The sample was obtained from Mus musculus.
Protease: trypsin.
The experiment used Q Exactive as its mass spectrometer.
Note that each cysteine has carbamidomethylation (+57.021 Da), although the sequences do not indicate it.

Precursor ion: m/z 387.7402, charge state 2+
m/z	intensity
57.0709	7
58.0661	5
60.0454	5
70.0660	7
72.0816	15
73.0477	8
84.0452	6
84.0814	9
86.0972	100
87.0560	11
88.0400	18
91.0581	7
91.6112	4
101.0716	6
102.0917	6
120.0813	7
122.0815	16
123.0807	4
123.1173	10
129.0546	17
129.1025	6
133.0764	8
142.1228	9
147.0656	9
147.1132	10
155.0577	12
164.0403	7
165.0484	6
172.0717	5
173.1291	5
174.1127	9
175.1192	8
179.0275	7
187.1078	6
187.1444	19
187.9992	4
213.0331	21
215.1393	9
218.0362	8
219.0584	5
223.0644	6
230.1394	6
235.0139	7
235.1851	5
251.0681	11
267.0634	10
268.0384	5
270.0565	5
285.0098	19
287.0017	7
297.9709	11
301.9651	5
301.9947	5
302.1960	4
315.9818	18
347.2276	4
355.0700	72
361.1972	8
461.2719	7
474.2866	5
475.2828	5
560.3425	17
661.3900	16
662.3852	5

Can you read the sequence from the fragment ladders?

The neutral mass of the precursor (m/z 387.7402, 2+) is 773.466 Da.

The y series goes from the C-terminus, and its starting value is water plus a proton (19.018):
y1 147.1132: +128.0954 = K
y3 347.2276: +200.1144 = a gap that fits L/I + S, or T + V (order open)
y4 461.2719: +114.0443 = N
y5 560.3425: +99.0706 = V
y6 661.3900: +101.0475 = T
End of the y ladder to MH+: 113.08 = L/I

Combined: LTVN{200.1144}K. These steps give only the mass of each gap. Any L could be I.

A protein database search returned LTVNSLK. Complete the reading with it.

200.1144 Da is SL, whose residues add up to 200.116.
Total: 773.465 Da calculated, 773.466 Da from the precursor.

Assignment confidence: almost certain
Identified fragments: 60.0454: imm S; 72.0816: imm V; 84.0814: imm K-NH3; 86.0972: imm L/I; 87.0560: imm N; 129.1025: y1-H2O; 147.1132: y1; 187.1444: a2; 215.1393: b2; 347.2276: y3; 461.2719: y4; 560.3425: y5; 661.3900: y6